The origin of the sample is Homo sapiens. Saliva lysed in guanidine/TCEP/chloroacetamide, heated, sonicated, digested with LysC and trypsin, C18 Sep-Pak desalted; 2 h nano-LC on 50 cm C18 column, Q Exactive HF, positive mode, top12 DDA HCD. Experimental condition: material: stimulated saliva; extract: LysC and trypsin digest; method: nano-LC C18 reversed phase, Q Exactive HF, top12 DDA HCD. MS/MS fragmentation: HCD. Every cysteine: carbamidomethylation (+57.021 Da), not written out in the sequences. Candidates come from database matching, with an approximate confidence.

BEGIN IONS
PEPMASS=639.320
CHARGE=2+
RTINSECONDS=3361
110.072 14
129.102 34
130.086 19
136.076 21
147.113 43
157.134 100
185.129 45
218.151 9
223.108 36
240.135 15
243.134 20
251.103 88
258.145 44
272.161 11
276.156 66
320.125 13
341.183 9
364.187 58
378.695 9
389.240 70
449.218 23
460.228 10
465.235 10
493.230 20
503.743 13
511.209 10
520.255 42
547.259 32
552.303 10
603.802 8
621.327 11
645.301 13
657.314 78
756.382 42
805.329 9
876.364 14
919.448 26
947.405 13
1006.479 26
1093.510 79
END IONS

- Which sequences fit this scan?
  ALSSYVHACAAK (prob. 0.99)

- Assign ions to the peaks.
  immonium H (110.07), y1-H2O (129.10), y1-NH3 (130.09), immonium Y (136.08), y1 (147.11), a2 (157.13), b2 (185.13), y2 (218.15), internal SY-CO (223.11), internal SY (251.10), b3 (272.16), b4-H2O (341.18), y7(2+) (378.70), y4 (449.22), y8(2+) (460.23), y9(2+) (503.74), y5 (520.26), y10(2+) (547.26), y11(2+) (603.80), b6 (621.33), y6 (657.31), y7 (756.38), y8 (919.45), y9 (1006.48), y10 (1093.51)

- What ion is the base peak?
  m/z 157.134 corresponds to a2, i.e. the first 2 residues (AL), charge 1+, minus CO.